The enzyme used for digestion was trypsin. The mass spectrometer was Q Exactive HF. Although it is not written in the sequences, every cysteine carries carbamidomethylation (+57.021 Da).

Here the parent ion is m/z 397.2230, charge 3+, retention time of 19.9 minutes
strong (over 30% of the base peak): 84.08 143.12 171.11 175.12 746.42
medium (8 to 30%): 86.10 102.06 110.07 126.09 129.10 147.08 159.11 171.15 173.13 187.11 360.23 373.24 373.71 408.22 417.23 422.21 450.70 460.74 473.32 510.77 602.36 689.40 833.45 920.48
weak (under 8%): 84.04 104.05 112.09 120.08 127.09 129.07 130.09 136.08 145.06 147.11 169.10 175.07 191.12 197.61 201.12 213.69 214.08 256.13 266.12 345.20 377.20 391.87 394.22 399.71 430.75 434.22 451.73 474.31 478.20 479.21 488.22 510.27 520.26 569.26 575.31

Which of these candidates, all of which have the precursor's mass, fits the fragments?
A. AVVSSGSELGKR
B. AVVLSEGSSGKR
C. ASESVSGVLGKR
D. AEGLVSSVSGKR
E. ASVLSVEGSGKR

Option A: AVVSSGSELGKR. For the b and y ions, the match counts are 14 for A, 6 for B, 3 for C, 2 for D and 2 for E.

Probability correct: 99%
What each peak is: 175.12 y1 | 360.23 y3 | 473.32 y4 | 602.36 y5 | 689.40 y6 | 345.20 y6^2+ | 746.42 y7 | 373.71 y7^2+ | 833.45 y8 | 417.23 y8^2+ | 920.48 y9 | 460.74 y9^2+ | 510.27 y10^2+ | 171.11 b2 | 408.22 y8-18^2+ | 451.73 y9-18^2+ | 143.12 a2 | 145.06 internal SG | 147.08 internal SS-28 | 159.11 internal VS-28 | 169.10 internal VS-18 | 175.07 internal SS | 187.11 internal VS | 84.04 Imm-E-18 | 84.08 Imm-K-17 | 86.10 Imm-L/I | 102.06 Imm-E | 112.09 Imm-R-17